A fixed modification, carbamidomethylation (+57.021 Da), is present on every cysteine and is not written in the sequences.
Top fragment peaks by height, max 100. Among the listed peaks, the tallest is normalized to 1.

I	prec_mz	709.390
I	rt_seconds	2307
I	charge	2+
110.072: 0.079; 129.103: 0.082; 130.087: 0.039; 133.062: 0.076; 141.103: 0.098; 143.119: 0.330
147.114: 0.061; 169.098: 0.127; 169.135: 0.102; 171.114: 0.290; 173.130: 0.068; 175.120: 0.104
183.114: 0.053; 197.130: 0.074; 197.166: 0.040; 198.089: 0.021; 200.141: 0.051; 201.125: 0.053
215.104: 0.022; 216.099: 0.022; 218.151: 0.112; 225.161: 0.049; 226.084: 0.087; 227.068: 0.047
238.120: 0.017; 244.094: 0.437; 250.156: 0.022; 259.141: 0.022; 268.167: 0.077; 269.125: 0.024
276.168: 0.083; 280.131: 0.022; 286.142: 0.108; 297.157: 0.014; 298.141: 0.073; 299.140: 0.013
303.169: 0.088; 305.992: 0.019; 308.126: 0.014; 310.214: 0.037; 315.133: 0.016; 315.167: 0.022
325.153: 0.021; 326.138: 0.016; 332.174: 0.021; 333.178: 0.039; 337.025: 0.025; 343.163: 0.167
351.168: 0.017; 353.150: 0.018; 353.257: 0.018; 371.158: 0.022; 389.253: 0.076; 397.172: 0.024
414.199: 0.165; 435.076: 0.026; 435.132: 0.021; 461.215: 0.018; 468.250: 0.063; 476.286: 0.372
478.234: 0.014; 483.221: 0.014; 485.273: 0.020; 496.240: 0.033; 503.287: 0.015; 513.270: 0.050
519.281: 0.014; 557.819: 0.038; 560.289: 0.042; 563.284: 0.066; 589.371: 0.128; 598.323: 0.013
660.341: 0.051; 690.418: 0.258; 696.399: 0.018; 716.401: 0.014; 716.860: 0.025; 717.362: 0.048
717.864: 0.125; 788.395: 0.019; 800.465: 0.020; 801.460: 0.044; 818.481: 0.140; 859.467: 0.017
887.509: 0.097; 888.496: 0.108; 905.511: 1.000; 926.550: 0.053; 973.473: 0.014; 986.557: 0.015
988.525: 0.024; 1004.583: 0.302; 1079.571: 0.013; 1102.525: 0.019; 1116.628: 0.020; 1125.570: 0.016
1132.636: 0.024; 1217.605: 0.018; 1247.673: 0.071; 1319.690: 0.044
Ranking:
#1 AVDQVSQTISLTR [0.99]
Mods: none
Formula: C59H104N18O22
Calculated mass: 1416.7573 Da
Share of listed intensity explained: 61%
Protein: Enhancer of mRNA-decapping protein 3 (EDC3, Q96F86)
Residues whose order the peaks leave open: A1-V2
Ions assigned:
* 175.120 = y1
* 276.168 = y2
* 389.253 = y3
* 476.286 = y4
* 589.371 = y5
* 690.418 = y6
* 818.481 = y7
* 905.511 = y8
* 1004.583 = y9
* 1132.636 = y10
* 1247.673 = y11
* 171.114 = b2
* 286.142 = b3
* 414.199 = b4
* 513.270 = b5
* 259.141 = y2-NH3
* 800.465 = y7-H2O
* 557.819 = y10-H2O^2+
* 397.172 = b4-NH3
* 496.240 = b5-NH3
* 143.119 = a2
* 485.273 = a5
* 173.130 = int IS-CO
* 183.114 = int IS-H2O
* 198.089 = int SQ-H2O
* 201.125 = int IS
* 215.104 = int VD
* 216.099 = int SQ
* 244.094 = int DQ
* 297.157 = int QVS-H2O
* 315.167 = int QVS
* 343.163 = int VDQ

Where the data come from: Origin (species): Homo sapiens. The fragments were produced by HCD.